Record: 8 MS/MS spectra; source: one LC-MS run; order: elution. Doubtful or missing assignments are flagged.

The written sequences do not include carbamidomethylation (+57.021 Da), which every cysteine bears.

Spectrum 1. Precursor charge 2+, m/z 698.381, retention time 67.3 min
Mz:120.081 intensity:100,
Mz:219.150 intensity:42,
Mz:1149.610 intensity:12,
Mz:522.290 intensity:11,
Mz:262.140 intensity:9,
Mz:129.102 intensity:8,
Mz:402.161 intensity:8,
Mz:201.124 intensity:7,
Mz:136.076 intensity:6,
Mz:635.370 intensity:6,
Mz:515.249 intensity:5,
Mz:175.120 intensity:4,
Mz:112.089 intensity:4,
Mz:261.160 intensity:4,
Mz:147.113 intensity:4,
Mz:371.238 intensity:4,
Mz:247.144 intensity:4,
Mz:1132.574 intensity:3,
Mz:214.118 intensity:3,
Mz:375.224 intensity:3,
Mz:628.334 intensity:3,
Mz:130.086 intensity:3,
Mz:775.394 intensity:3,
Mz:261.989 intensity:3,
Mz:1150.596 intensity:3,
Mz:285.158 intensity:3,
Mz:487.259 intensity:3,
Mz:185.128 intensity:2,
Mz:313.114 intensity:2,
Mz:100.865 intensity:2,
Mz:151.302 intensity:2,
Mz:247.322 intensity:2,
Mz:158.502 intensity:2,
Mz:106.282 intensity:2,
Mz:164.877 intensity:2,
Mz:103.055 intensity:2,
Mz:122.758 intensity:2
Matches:
  FVDGSAALLFLDK	0.99
Mods: none
Bonds covered: 6 of 12
Fragment assignments:
mz,ion
120.081,imm. F
129.102,y1-18
130.086,y1-17
147.113,y1
185.128,int. AL
219.150,a2
247.144,b2
261.160,int. LF
262.140,y2
375.224,y3
522.290,y4
635.370,y5
1132.574,y11-17
1149.610,y11

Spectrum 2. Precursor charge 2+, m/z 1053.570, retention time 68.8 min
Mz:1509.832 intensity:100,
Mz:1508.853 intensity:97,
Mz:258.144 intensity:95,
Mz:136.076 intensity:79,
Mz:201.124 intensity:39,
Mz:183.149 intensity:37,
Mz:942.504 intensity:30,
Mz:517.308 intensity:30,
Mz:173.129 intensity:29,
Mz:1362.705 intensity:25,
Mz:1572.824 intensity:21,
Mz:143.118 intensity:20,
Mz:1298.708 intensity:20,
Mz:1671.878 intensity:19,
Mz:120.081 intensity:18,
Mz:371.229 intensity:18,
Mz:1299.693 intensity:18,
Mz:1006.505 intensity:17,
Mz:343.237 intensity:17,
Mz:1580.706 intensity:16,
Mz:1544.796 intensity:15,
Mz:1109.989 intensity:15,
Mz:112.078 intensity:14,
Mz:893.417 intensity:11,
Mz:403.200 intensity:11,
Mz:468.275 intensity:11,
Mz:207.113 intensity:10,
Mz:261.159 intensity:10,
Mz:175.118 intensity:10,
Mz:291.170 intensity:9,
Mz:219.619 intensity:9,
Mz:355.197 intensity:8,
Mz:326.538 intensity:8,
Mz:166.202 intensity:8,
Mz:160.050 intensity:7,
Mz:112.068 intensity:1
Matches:
  SIGIYPIGSLVLM[Oxidation]NDASLAR	0.90
Mods: oxidation on M13
Bonds covered: 9 of 19
Fragment assignments:
mz,ion
136.076,imm. Y
173.129,a2
175.118,y1
201.124,b2
258.144,b3
343.237,a4
355.197,int. PIGS
371.229,b4
517.308,y5
893.417,y8
942.504,y9-64
1006.505,y9
1298.708,y13-64
1362.705,y13
1508.853,y15-64
1572.824,y15

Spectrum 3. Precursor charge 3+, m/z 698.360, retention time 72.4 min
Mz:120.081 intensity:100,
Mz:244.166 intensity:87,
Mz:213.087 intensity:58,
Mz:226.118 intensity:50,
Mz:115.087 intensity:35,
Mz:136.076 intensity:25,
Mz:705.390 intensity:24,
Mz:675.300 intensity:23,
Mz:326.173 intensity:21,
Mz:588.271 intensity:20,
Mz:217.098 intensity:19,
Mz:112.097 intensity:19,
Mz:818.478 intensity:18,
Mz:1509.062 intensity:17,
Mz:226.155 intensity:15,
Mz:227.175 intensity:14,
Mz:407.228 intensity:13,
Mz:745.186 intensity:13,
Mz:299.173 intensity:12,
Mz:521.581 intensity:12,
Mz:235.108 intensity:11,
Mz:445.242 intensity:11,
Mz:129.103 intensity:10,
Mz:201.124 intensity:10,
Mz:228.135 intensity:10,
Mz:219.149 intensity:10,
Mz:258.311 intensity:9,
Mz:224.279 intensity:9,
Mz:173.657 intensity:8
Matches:
  FDPDLFSDPQIIINAYPK	0.90
Mods: none
Bonds covered: 5 of 17
Fragment assignments:
mz,ion
120.081,imm. F
129.103,y1-18
136.076,imm. Y
213.087,int. DP
226.118,int. PQ
226.155,y2-18
227.175,int. II
228.135,int. IN
235.108,a2
244.166,y2
299.173,int. INA
326.173,int. PDL
407.228,y3
588.271,b5
675.300,int. PDLFSD
705.390,y6
818.478,y7

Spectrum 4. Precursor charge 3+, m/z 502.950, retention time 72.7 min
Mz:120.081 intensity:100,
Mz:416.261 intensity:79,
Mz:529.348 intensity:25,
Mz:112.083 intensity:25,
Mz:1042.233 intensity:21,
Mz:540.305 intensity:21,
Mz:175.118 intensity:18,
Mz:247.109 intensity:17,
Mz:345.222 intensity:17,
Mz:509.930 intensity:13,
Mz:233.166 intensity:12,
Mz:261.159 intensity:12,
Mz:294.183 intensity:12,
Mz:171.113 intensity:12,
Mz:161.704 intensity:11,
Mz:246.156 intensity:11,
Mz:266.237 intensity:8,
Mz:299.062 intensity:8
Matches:
  QYPTLIDFLAVAR	0.90
Mods: none
Bonds covered: 5 of 12
Fragment assignments:
mz,ion
120.081,imm. F
171.113,int. AV
175.118,y1
233.166,int. FL-28
246.156,y2
261.159,int. FL
345.222,y3
416.261,y4
529.348,y5
540.305,int. PTLID

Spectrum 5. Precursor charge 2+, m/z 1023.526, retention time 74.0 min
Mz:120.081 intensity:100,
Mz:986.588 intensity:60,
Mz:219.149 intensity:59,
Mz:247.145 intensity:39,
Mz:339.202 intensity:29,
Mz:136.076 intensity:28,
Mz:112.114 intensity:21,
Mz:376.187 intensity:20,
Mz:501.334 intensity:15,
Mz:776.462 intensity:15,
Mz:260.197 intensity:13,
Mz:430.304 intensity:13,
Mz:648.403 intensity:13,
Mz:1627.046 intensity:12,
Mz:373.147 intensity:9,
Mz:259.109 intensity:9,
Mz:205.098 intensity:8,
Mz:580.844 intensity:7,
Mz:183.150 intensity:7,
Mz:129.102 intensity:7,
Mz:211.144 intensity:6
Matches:
  FVEFGGYEMPIQFAGIIK	0.90
Mods: none
Bonds covered: 8 of 17
Fragment assignments:
mz,ion
120.081,imm. F
129.102,y1-18
136.076,imm. Y
183.150,int. PI-28
205.098,int. FG
211.144,int. PI
219.149,a2
247.145,b2
260.197,y2
339.202,int. PIQ
376.187,b3
430.304,y4
501.334,y5
648.403,y6
776.462,y7
986.588,y9

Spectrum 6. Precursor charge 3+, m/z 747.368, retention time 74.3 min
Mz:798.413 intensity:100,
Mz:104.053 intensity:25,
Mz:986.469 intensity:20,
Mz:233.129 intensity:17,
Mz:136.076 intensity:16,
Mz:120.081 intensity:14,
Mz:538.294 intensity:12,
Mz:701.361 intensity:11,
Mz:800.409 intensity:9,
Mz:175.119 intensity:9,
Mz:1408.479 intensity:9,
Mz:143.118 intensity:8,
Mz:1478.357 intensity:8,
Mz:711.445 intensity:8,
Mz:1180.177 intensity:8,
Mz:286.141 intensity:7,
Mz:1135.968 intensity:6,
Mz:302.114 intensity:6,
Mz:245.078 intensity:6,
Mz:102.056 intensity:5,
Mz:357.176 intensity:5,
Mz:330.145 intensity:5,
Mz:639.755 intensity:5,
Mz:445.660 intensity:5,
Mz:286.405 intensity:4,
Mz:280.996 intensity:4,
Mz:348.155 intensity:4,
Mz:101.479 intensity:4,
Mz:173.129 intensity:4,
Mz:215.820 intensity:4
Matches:
  AGLDAVIEGIDEAGMPYSIYR	0.90
Mods: none
Bonds covered: 6 of 20
Fragment assignments:
mz,ion
102.056,imm. E
104.053,imm. M
136.076,imm. Y
175.119,y1
245.078,int. DE
286.141,int. GLD
330.145,int. PYS-18
348.155,int. PYS
357.176,b4
538.294,y4
701.361,y5
798.413,y6
986.469,y8

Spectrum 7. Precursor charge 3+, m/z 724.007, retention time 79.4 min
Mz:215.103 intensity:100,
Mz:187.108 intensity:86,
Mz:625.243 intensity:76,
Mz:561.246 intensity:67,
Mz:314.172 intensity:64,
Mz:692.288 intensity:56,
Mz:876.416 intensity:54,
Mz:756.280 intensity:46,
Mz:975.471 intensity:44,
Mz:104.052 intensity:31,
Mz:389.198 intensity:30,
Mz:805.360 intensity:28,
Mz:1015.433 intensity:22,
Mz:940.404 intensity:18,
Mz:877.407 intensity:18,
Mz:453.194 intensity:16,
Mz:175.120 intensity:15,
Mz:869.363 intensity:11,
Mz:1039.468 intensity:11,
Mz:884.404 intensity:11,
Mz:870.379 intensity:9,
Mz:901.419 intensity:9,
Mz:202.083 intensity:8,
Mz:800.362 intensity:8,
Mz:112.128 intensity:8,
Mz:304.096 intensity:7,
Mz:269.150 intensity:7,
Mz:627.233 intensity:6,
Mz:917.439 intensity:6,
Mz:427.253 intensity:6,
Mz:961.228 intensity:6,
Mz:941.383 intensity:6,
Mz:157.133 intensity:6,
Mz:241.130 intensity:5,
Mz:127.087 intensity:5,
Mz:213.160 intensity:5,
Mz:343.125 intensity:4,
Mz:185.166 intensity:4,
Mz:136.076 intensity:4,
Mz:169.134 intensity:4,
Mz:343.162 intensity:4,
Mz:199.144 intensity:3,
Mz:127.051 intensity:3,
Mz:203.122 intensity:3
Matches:
  DVVLNSGSEMVVAIMGDMM[Oxidation]R	0.50
  DVVLNSGSEMVVAIMGDM[Oxidation]MR	0.50
The site of the modification is ambiguous.
Fragment assignments, assuming the first:
mz,ion
104.052,imm. M
175.120,y1
185.166,int. VL-28
187.108,a2
199.144,int. VV
202.083,int. NS
213.160,int. VL
215.103,b2
304.096,int. MGD
314.172,b3
389.198,y3-64
427.253,b4
453.194,y3
561.246,y5-64
625.243,y5
692.288,y6-64
756.280,y6
869.363,y7
884.404,b9-17
901.419,b9
940.404,y8
975.471,y9-64
1015.433,b10-17
1039.468,y9

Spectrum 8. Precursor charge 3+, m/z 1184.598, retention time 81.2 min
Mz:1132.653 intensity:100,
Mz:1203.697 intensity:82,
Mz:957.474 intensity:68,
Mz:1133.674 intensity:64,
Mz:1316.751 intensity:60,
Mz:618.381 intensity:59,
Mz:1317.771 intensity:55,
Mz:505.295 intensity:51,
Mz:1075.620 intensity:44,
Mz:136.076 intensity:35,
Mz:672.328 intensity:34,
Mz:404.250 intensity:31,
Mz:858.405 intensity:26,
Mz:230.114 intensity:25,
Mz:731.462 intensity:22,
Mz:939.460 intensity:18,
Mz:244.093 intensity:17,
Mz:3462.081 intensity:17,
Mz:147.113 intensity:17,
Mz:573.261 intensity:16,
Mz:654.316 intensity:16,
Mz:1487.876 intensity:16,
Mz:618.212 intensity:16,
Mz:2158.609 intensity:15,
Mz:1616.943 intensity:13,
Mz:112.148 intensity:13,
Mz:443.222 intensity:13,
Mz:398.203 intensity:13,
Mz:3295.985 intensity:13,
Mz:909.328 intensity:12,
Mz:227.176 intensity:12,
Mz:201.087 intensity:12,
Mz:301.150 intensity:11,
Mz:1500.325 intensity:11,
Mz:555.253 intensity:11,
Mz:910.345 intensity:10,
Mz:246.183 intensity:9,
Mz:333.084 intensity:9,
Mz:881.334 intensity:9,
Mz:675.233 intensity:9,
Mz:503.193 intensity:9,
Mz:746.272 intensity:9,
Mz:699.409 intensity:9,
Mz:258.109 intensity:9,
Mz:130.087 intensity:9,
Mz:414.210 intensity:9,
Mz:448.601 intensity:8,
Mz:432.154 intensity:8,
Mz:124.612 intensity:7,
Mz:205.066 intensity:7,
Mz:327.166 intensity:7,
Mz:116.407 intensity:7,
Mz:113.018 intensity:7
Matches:
  TQAGSQVWVAGCDVDQYAEGIIAGGSSIILTSAVK	0.90
Mods: only the fixed ones
Bonds covered: 15 of 34
Fragment assignments:
mz,ion
130.087,y1-17
136.076,imm. Y
147.113,y1
201.087,int. AE
227.176,int. II
230.114,b2
244.093,int. DQ
246.183,y2
258.109,int. AEG
301.150,b3
333.084,int. GCD
404.250,y4
414.210,int. QVW
432.154,int. GCDV
505.295,y5
555.253,b6-18
573.261,b6
618.381,y6
654.316,b7-18
672.328,b7
731.462,y7
858.405,b8
939.460,b9-18
957.474,b9
1075.620,y11
1132.653,y12
1203.697,y13

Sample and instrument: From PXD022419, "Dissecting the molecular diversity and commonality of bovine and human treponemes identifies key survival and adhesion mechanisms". Sample conditions: organism: Treponema pedis; material: cell pellet. For digestion, trypsin was used. Spectra from Q Exactive.